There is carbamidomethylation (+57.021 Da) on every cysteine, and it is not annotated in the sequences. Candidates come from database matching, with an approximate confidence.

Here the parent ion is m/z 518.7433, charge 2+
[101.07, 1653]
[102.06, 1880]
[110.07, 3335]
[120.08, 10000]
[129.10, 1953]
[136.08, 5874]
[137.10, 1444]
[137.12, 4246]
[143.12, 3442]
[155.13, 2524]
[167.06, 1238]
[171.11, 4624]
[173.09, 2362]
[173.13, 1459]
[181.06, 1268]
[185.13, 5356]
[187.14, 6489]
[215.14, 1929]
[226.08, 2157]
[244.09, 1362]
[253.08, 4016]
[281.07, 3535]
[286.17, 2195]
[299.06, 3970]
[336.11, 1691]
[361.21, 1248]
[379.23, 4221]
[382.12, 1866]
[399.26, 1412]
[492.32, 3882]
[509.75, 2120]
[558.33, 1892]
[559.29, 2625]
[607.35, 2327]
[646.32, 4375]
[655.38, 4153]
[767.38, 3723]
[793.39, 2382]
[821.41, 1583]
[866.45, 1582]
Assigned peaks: 185.13 (y1), 286.17 (y2), 399.26 (y3), 559.29 (y4), 646.32 (y5), 793.39 (y6), 244.09 (b2), 226.08 (b2-H2O), 102.06 (a1), 120.08 (immonium F)
Match: ENFSCLTR(+10)
P(correct): 99%
Alternative assignments: none
Modified residues: a heavy SILAC label on R8
Chemical formula: C36[13C]6H67N9[15N]4O15S
Calculated monoisotopic mass: 1035.4683 Da
Precursor mass error: +3.6 ppm
Backbone bonds with an ion: 6 of 7
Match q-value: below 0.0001
Source protein: Malate dehydrogenase, cytoplasmic (MDH1, P40925)
Residues: 150-157
Neutral mass: 1035.472 Da

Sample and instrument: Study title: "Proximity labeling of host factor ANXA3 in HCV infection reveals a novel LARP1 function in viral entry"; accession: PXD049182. For digestion, trypsin was used. Fragmentation: HCD; instrument: Q Exactive.